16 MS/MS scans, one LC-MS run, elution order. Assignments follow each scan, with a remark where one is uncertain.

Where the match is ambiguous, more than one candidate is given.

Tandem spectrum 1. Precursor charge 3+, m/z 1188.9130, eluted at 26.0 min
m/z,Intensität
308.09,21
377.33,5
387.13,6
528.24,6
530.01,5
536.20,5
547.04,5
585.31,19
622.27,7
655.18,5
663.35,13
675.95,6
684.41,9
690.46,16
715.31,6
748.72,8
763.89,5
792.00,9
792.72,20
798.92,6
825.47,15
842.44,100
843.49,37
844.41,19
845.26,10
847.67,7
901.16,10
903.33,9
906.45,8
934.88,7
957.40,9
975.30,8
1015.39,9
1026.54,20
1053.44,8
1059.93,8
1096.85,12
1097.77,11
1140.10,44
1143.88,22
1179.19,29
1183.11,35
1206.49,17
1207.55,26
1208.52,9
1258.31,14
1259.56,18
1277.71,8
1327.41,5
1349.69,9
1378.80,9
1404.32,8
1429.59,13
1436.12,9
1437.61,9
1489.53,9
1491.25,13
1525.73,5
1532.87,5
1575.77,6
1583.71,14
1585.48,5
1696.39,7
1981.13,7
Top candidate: NRNAAYGQGGGPDGNPLGGVQPHAAPGNESHPVLEK at M+2
Probability correct: 0.60
Next best: NRNAAYGQGGGPDGNPLGGVQPHAAPGN(deam)ESHPVLEK at M+1 0.30
Taxon: Xenopus laevis
Matched peaks under the best match: y5 = 585.31, b6 = 690.46, b15^2 = 715.31, b16^2 = 763.89, y15^2 = 792.00, b34^3 = 1096.85, b25^2 = 1179.19, y11 = 1206.49, y12-18 or y25^2 = 1259.56, y12 = 1277.71, b15 = 1429.59, y30^2 = 1437.61, b31^2 = 1489.53, b21 = 1981.13

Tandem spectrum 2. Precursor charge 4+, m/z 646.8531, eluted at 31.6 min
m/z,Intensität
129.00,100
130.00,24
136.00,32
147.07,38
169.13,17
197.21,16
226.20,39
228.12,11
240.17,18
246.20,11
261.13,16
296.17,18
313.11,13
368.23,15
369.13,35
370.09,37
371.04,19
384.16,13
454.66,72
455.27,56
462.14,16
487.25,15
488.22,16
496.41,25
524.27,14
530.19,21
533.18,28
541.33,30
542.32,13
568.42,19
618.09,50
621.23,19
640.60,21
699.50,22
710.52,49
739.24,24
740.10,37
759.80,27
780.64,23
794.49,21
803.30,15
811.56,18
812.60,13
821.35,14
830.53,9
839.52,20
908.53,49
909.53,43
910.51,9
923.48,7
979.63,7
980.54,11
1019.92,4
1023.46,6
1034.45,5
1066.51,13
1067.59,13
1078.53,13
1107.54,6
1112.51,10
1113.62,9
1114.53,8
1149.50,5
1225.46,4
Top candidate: SGPKPFTS(ph)PKPTNVSAPAAKPVVVK
Probability correct: 0.65
Next best: SGPKPFT(ph)SPKPTNVSAPAAKPVVVK 0.20; S(ph)GPKPFTSPKPTNVSAPAAKPVVVK 0.05
Matched peaks under the best match: y1-18 = 129.00, y1 = 147.07, y2-18 = 228.12, y2 = 246.20, b4 = 370.09, y9^2 = 454.66, y5-17 = 524.27, y5 = 541.33, y5 isotope = 542.32, y17^3 = 568.42, y13^2 = 640.60, b13^2 = 710.52, y15^2 or y21^3 = 739.24, b14^2 = 759.80, b15^2 or y16^2 = 803.30, y8 = 811.56, y9 = 908.53, y10 = 979.63, y11 = 1066.51, b10 = 1107.54

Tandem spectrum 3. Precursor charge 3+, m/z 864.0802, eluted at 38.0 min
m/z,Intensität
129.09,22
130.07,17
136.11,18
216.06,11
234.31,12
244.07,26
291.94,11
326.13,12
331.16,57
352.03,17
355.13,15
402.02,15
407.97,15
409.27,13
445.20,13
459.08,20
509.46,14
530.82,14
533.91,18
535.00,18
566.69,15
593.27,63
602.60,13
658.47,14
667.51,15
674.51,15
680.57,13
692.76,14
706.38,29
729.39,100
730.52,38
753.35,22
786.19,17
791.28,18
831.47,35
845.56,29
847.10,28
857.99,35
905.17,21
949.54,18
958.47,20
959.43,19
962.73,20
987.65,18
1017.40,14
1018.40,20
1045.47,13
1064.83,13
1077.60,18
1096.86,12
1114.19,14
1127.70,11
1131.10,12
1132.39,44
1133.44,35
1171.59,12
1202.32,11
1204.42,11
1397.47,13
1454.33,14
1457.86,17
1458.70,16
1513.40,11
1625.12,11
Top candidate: SSYQSIDHVDPPADQDKLPSRAY at M+1
Probability correct: 0.99
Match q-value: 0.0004
Matched peaks: immonium Y = 136.11, y3 = 409.27, b9^2 = 509.46, b10^2 = 566.69, y5 = 593.27, y6 = 706.38, y13^2 = 729.39, a7 = 753.35, precursor-18^3 = 857.99, y16^2 = 905.17, y8 = 949.54, y17^2 = 962.73, b9 = 1017.40, y9 = 1077.60, b10 = 1132.39, b10 isotope = 1133.44, b22^2 = 1204.42, b13 = 1397.47, y13 = 1457.86, y13 isotope = 1458.70

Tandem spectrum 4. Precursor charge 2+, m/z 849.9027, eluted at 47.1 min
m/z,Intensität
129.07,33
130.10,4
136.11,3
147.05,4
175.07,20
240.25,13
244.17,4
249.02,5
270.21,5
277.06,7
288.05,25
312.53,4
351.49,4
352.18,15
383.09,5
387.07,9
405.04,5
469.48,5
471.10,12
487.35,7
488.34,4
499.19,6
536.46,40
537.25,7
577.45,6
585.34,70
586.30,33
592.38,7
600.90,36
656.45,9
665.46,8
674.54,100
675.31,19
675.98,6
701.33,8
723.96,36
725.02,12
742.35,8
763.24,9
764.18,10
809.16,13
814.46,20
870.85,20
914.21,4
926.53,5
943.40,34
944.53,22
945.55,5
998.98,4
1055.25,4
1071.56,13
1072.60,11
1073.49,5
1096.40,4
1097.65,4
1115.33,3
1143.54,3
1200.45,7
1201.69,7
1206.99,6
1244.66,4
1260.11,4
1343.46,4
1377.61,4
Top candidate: TC(triox)VFEKENDPTVLR
Probability correct: 0.90
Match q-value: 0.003; Taxon: Xenopus laevis
Matched peaks: y1 = 175.07, y2-18 = 270.21, y2 = 288.05, b3 = 352.18, y3 = 387.07, a4 = 471.10, b4 = 499.19, y9^2 = 536.46, y5 = 585.34, y5 isotope = 586.30, y10^2 = 600.90, y11^2 = 674.54, y12^2 = 723.96, y7 = 814.46, y8-17 = 926.53, y8 = 943.40, y8 isotope = 944.53, y9 = 1071.56, y9 isotope = 1072.60, b9-18 = 1096.40, y10 = 1200.45

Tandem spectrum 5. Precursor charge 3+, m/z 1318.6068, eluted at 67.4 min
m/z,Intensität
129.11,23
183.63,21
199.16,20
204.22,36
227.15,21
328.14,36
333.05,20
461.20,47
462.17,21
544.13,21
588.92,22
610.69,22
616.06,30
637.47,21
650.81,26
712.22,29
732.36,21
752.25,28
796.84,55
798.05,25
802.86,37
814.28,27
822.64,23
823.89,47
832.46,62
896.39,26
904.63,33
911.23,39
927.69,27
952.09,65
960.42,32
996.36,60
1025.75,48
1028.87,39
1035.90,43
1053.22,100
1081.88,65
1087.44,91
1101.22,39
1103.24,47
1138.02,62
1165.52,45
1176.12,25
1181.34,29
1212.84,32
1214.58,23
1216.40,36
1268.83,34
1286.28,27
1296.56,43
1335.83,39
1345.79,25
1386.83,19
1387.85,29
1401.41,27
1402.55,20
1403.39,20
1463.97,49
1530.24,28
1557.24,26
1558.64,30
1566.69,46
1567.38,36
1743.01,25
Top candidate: LLISMCQGNRDESQNVN(deam)MQQAEQDAQRLYQAGEGK
Probability correct: 0.50
Next best: LLISMCQGN(deam)RDESQNVNMQQAEQDAQRLYQAGEGK 0.10; LLISMCQGNRDESQNVNMQ(deam)QAEQDAQRLYQAGEGK 0.10; LLISMCQGNRDESQN(deam)VNMQQAEQDAQRLYQAGEGK 0.05; something unlisted 0.25
Matched peaks under the best match: y1-18 = 129.11, a2 = 199.16, y2 = 204.22, b2 = 227.15, y3 = 333.05, y5 = 461.20, y13^2 = 732.36, y7 = 752.25, y15^2 = 832.46, b9 or y17^2 = 960.42, b19^2 = 1081.88, b30^3 = 1165.52, y21-18^2 or b21^2 = 1181.34, b11-17 = 1214.58, y12 = 1335.83, y13 = 1463.97

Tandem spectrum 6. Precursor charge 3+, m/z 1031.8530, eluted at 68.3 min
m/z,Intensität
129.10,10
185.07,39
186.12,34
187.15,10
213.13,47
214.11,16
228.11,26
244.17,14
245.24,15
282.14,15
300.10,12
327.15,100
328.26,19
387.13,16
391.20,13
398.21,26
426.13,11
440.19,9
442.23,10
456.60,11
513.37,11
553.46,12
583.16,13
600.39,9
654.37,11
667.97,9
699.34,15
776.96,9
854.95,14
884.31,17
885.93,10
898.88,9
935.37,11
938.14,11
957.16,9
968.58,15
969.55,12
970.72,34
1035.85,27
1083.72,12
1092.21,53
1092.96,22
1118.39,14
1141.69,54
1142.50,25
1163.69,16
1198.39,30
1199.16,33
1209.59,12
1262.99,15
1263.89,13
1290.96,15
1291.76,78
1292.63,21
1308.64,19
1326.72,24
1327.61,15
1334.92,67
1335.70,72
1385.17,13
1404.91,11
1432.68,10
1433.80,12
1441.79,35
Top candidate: VLNVSGELVNEGDVTYIKCS(-h2o)VNGVM(ox)CKPK
Probability correct: 0.75
Next best: something unlisted 0.25
Matched peaks: y1-18 = 129.10, a2 = 185.07, b2 = 213.13, y2 = 244.17, b3 = 327.15, b4 = 426.13, b5 = 513.37, b7 = 699.34, y16^2 or y25-18^3 = 884.31, b18-18^2 = 957.16, y18^2 = 970.72, y20^2 = 1092.21, y21^2 = 1141.69, y11 = 1163.69, y22^2 = 1198.39, y23^2 = 1262.99, y12 = 1291.76, y12 isotope = 1292.63, b13-18 = 1308.64, b13 = 1326.72, b13 isotope = 1327.61, y25^2 = 1334.92, y13 = 1404.91

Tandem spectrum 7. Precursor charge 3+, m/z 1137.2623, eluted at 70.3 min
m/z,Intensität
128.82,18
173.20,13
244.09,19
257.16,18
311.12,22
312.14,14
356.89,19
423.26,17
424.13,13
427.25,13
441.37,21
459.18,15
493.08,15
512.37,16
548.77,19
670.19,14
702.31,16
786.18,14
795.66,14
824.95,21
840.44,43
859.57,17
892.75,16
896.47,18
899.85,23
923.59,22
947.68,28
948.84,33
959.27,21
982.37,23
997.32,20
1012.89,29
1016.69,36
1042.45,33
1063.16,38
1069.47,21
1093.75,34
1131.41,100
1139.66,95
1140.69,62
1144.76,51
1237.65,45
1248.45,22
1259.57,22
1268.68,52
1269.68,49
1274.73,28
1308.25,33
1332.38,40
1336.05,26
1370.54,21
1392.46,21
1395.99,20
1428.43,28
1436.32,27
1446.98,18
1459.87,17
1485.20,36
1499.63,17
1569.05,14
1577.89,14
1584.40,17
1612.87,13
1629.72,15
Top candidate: QQAIIADKQMSVKEDLDQVEPAVIEAQNAVK at M+1
Probability correct: 0.75
Next best: something unlisted 0.25
Matched peaks: b2 = 257.16, b3-17 = 311.12, b4-18 = 423.26, b4 = 441.37, b14^2 = 786.18, b16^2 = 899.85, y10 = 1042.45, y11 = 1139.66, y11 isotope = 1140.69, y12 = 1268.68, y12 isotope = 1269.68, y26^2 = 1428.43, y27^2 = 1485.20

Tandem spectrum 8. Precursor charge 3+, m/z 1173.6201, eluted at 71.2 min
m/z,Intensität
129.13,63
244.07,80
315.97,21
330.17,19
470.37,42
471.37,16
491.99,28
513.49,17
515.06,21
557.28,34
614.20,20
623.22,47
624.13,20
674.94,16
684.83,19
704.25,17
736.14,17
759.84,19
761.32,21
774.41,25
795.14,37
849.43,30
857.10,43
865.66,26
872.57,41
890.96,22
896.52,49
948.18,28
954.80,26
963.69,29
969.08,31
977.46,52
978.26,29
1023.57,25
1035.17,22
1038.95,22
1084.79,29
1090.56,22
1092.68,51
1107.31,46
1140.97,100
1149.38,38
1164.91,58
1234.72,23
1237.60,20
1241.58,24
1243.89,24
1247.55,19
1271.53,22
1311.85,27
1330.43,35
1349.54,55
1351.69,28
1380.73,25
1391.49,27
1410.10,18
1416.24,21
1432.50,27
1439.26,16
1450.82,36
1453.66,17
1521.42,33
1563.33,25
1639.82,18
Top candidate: LKPAFIKPHGSVTAANSSFLTDGASAVLIMSEEK at M+2
Probability correct: 0.90
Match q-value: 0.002; Taxon: Xenopus laevis
Matched peaks: y1-18 = 129.13, y4 = 491.99, b5 = 557.28, y5 = 623.22, y5 isotope = 624.13, y6 = 736.14, b15^2 = 759.84, y7 = 849.43, b26^3 = 857.10, b19^2 = 977.46, b21^2 = 1084.79, y32^3 = 1092.68, y12 = 1234.72, y26^2 = 1311.85, y13 = 1349.54, b28^2 = 1391.49, b29-17^2 or b29-18^2 = 1439.26, y14 = 1450.82

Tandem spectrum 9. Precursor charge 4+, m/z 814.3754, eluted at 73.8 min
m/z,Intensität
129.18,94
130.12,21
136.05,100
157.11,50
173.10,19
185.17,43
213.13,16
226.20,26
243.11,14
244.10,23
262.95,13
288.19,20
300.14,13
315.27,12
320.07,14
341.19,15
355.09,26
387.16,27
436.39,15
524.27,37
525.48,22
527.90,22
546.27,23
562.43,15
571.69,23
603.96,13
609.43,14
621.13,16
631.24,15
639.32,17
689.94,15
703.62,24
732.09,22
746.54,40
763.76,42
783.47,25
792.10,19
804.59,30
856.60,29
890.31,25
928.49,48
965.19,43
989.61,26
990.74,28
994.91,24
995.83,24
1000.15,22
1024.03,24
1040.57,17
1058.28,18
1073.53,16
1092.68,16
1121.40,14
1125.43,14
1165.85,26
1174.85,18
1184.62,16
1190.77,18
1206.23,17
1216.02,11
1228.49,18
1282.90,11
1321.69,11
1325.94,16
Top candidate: AISPDKDNFYYDIKDDFDYGTMDHVIR at M+1
Probability correct: 0.98
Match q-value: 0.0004; Taxon: Xenopus laevis
Matched peaks: immonium Y = 136.05, a2 or y1-18 = 157.11, b2 = 185.17, a3 = 244.10, y4^2 = 262.95, y2 = 288.19, a4 = 341.19, y3 = 387.16, y7^2 = 436.39, y4 = 524.27, y9^2 = 546.27, y10^2 = 603.96, y5 = 639.32, y14^2 = 856.60, y8 = 928.49, y24^3 = 994.91, y21^2 = 1321.69

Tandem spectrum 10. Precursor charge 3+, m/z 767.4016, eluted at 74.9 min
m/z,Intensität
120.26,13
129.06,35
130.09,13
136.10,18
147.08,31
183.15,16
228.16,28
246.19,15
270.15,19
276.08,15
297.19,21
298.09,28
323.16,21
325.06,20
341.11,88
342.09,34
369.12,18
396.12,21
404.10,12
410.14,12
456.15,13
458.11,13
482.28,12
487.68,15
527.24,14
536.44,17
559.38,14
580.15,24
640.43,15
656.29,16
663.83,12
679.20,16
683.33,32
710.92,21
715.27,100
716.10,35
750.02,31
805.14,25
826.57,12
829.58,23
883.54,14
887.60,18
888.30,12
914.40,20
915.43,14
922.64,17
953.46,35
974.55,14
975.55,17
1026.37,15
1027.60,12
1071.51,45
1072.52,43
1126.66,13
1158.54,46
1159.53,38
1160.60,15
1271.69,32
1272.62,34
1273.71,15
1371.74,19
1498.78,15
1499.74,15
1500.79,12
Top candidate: LD(-h2o)SASAFQGAVISPHYDSLLVK
Probability correct: 0.35
Next best: LDSAS(-h2o)AFQGAVISPHYDSLLVK 0.30; LDS(-h2o)ASAFQGAVISPHYDSLLVK 0.15; something unlisted 0.20
Matched peaks under the best match: y1-18 = 129.06, immonium Y = 136.10, y1 = 147.08, a2 = 183.15, y2-18 = 228.16, y2 = 246.19, a3 = 270.15, b3 = 298.09, y3-18 or a4 = 341.11, b4 = 369.12, b5 = 456.15, y8^2 = 487.68, b6 = 527.24, y9^2 = 536.44, y5 = 559.38, b7-18 or y6-18 = 656.29, b14^2 = 663.83, y14^2 = 750.02, y16^2 = 887.60, y8 = 974.55, y9 = 1071.51, y10 = 1158.54, y10 isotope = 1159.53, y11 = 1271.69, y14 = 1498.78, y14 isotope = 1499.74

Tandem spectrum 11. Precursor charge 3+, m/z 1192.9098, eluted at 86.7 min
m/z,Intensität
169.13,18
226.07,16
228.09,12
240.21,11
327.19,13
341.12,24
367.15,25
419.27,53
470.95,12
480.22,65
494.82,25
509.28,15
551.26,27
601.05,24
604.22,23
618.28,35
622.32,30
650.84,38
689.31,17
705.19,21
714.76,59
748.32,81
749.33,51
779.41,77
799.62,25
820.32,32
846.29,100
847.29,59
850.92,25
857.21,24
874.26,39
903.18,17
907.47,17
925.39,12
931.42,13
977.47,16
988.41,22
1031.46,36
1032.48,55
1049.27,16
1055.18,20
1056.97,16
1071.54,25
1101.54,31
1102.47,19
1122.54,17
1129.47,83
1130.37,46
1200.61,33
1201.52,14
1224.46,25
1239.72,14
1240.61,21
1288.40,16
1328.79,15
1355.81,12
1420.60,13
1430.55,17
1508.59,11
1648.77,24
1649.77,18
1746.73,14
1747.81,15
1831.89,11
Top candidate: ASHALPQDPAIVQSSLGSAPAASYQPSVPYS(ph)PFR
Probability correct: 0.98
Matched peaks: b4 = 367.15, y3 = 419.27, b5 = 480.22, b10^2 = 494.82, b11^2 = 551.26, b12^2 = 601.05, y6-98 = 748.32, b8 = 820.32, y6 = 846.29, y6 isotope = 847.29, b10 = 988.41, y9-98 = 1031.46, y8 = 1032.48, b11 = 1101.54, b11 isotope = 1102.47, y9 = 1129.47, y9 isotope = 1130.37, b12 = 1200.61, b12 isotope = 1201.52, b25^2 = 1224.46, y10-17 = 1240.61, b13 = 1328.79, y11 = 1420.60, y15-98 = 1648.77, y15 = 1746.73, y15 isotope = 1747.81

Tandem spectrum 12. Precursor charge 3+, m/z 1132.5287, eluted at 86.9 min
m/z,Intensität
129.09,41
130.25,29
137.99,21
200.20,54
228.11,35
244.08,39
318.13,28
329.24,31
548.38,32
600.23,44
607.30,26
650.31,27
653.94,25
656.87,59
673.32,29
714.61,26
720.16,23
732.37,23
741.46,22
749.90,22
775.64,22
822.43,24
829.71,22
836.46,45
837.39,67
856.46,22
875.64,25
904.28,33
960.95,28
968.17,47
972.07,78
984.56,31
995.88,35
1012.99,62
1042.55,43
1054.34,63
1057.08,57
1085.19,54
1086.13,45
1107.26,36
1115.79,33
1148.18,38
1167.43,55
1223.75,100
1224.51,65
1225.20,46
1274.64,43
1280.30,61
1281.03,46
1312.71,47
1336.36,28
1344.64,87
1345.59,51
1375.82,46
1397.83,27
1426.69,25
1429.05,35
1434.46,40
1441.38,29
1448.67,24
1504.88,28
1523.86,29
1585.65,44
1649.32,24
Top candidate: NLTDTYQLNYDMHNPFDICAASYRPIYR at M+1
Probability correct: 0.70
Next best: NLTDTYQ(deam)LNYDMHNPFDICAASYRPIYR 0.20; something unlisted 0.10
Matched peaks under the best match: a2 = 200.20, b2 = 228.11, b3 = 329.24, y4 = 548.38, y12^2 = 714.61, b7 or y14^2 = 836.46, b16^2 or y24^3 = 984.56, y18^2 = 1085.19, y20^2 = 1223.75, y21^2 = 1280.30, y11 = 1312.71

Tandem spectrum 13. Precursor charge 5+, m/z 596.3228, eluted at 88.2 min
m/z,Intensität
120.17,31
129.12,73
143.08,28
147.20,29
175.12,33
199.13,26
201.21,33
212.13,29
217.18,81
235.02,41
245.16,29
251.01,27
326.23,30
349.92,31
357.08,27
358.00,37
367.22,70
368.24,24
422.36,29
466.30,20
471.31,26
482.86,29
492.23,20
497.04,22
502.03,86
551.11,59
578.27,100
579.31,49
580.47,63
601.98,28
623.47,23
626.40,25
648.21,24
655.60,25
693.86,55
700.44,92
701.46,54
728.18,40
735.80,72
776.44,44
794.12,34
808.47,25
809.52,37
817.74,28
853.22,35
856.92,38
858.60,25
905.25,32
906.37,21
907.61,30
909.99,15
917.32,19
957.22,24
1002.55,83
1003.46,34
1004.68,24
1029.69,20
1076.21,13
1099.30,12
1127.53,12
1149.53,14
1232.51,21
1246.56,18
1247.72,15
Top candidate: RPIPNPVPHFEDAFLPFPEVMSALKK at M+1
Probability correct: 0.90
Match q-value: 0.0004; Taxon: Xenopus laevis
Matched peaks: immonium F = 120.17, a1 or y1-18 = 129.12, y1 = 147.20, b3 = 367.22, b3 isotope = 368.24, b5 = 578.27, b5 isotope = 579.31, b12^2 = 700.44, b13^2 = 735.80, y7 = 776.44, b14^2 = 809.52, b15-18^2 = 856.92, y9 = 1002.55, y9 isotope = 1003.46, y10 = 1149.53, y11 = 1246.56, y11 isotope = 1247.72

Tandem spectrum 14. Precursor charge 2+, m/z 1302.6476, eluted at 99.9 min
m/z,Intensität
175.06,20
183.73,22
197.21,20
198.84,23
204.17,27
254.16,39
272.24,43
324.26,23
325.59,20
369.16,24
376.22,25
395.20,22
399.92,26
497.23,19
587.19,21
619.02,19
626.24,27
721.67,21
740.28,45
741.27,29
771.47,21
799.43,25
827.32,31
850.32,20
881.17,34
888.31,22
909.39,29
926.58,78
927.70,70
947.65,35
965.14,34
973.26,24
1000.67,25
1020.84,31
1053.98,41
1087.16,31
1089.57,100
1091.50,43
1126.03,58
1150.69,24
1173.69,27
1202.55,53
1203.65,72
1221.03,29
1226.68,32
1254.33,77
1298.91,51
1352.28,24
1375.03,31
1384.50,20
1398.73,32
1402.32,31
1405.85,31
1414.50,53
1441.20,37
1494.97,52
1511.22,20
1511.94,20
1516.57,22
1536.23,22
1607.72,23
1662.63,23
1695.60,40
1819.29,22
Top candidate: ASILNSPLISNYQLYWNSYNSR at M+1
Probability correct: 0.65
Next best: ASILN(deam)SPLISNYQLYWNSYNSR 0.20; something unlisted 0.15
Matched peaks under the best match: y1 = 175.06, b3-18 = 254.16, b3 = 272.24, y3 = 376.22, y5 = 626.24, y6 = 740.28, y7-17 or b9 = 909.39, y7 = 926.58, y16-18^2 = 1000.67, y8 = 1089.57, y9 = 1202.55, y12 = 1607.72

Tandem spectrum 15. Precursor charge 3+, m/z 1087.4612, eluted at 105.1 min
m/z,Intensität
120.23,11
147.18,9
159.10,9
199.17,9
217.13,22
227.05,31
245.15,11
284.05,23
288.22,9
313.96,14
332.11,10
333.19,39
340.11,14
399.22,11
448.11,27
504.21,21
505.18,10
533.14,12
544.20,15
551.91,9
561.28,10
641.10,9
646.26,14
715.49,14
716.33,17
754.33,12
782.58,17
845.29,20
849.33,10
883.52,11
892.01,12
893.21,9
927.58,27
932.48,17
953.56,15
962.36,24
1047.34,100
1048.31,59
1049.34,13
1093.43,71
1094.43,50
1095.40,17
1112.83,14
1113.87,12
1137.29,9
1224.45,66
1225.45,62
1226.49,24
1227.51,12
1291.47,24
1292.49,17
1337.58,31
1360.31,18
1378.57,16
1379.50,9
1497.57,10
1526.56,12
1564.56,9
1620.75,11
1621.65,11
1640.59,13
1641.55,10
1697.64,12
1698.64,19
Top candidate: MRSEPDESDPFSFDGPEIM(ox)GCT(-h2o)GCLIDWK
Probability correct: 0.65
Next best: MRSEPDESDPFSFDGPE(-h2o)IM(ox)GCTGCLIDWK 0.10; something unlisted 0.25
Matched peaks under the best match: y1 = 147.18, immonium W = 159.10, b2 = 288.22, y2 = 333.19, y3 = 448.11, b4 = 504.21, y4-17 = 544.20, y4 = 561.28, b11^2 = 646.26, b6 = 716.33, y14^2 = 782.58, b7 = 845.29, b15^2 = 849.33, b8 = 932.48, b17-18^2 = 953.56, b17^2 = 962.36, b9 = 1047.34, b9 isotope = 1048.31, y11 = 1224.45, y11 isotope = 1225.45, b11 = 1291.47, b11 isotope = 1292.49, y12 = 1337.58, b12 = 1378.57, b12 isotope = 1379.50, a13 = 1497.57, y15 = 1620.75, y15 isotope = 1621.65, b14 = 1640.59, b14 isotope = 1641.55, b15 = 1697.64

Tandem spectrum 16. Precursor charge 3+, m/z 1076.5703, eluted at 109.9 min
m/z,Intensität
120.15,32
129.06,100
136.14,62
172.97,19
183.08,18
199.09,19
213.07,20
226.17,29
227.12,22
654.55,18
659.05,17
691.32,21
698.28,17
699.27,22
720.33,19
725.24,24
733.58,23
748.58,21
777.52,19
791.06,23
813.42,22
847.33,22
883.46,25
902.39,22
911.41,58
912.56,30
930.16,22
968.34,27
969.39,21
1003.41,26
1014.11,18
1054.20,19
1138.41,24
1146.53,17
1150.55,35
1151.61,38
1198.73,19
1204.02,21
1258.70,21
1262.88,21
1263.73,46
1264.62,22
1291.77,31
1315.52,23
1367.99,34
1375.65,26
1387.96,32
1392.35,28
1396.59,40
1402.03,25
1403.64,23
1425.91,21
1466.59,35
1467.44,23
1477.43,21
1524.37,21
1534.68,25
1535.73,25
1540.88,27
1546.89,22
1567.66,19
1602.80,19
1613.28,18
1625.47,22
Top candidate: RLNEGELVGPESLANIGDVLFTGTADGQILK at M+1
Probability correct: 0.75
Next best: RLN(deam)EGELVGPESLANIGDVLFTGTADGQILK 0.10; something unlisted 0.15
Taxon: Xenopus laevis
Matched peaks under the best match: immonium F = 120.15, a1 or y1-18 = 129.06, b13^2 = 698.28, b6 = 699.27, b14^2 = 733.58, b16^2 = 847.33, y9 = 902.39, b8 = 911.41, b8 isotope = 912.56, b9 = 968.34, y10 = 1003.41, y11 = 1150.55, y12 = 1263.73, y15 = 1534.68, b30^2 = 1540.88

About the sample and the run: The sample derives from Xenopus laevis. Conditions of this sample: material: egg extract; extract: biotinylated H3.3 N-terminal tail peptide pull-down, streptavidin beads. Peptides were produced with trypsin as the protease. How were the spectra acquired? On Orbitrap Fusion, using HCD. Fragment tolerance: 0.5 m/z.